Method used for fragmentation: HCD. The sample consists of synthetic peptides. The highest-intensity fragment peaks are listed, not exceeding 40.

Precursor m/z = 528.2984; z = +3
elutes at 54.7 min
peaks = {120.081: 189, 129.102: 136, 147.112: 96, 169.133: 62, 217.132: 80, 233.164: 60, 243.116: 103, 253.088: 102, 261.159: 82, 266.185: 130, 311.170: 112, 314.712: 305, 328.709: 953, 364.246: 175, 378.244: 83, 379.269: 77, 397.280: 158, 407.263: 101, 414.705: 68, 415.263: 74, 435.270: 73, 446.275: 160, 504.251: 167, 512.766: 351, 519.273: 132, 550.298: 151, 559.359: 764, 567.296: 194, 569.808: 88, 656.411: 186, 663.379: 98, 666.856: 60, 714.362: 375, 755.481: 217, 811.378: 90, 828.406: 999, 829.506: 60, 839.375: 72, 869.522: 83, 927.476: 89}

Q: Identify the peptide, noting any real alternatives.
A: GKLFLPVNFC[Carbamidomethyl]FLK
Confidence in the match: firm
Other candidates: none found

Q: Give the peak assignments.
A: 828.41 y6; 328.71 b6^2; 559.36 b5; 714.36 y5; 512.77 y8^2; 755.48 b7; 567.30 y4; 120.08 imm. F; 656.41 b6; 504.25 y8-NH3^2; 446.28 b4; 129.10 y1-H2O; 311.17 int PVN; 407.26 y3; 147.11 y1; 811.38 y6-NH3; 927.48 y7; 378.24 b7^2; 869.52 b8; 261.16 int LF; 435.27 b8^2; 414.71 y6^2; 233.16 int LF-CO

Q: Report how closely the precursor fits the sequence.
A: m/z (calc) = 528.2987; error = -0.5 ppm.